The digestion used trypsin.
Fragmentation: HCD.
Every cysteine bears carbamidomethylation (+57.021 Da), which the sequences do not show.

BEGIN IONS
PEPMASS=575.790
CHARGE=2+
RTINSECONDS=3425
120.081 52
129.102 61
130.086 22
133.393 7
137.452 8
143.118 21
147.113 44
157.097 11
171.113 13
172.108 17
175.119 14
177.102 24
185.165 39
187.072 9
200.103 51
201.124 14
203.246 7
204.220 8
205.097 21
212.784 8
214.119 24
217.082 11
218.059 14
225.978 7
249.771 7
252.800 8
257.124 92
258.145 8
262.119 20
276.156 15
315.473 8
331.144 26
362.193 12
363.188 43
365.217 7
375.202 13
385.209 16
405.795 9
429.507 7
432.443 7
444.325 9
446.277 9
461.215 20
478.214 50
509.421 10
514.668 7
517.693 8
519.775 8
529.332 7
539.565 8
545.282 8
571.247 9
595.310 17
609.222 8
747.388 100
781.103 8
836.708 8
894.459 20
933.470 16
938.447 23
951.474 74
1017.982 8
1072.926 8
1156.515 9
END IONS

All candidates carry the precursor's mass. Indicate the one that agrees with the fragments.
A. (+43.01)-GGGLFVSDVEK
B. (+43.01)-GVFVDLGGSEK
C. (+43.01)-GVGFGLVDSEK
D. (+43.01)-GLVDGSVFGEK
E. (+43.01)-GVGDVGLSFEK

(+43.01)-GVGFGLVDSEK, candidate C. Matched b and y ions stand at 2 for A, 5 for B, 10 for C, 4 for D and 6 for E.

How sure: 99%
Peak annotations:
747.388	y7
257.124	b3
951.474	y9
129.102	y1-H2O
120.081	immonium F
200.103	b2
478.214	y4
147.113	y1
363.188	y3
177.102	int GF-CO
130.086	y1-NH3
143.118	int GL-CO
205.097	int GF
461.215	b5
894.459	y8
262.119	int GFG
172.108	a2
933.470	y9-H2O
385.209	int GLVD
276.156	y2
375.202	int GFGL
171.113	int GL
217.082	int SE
157.097	int VG
258.145	y2-H2O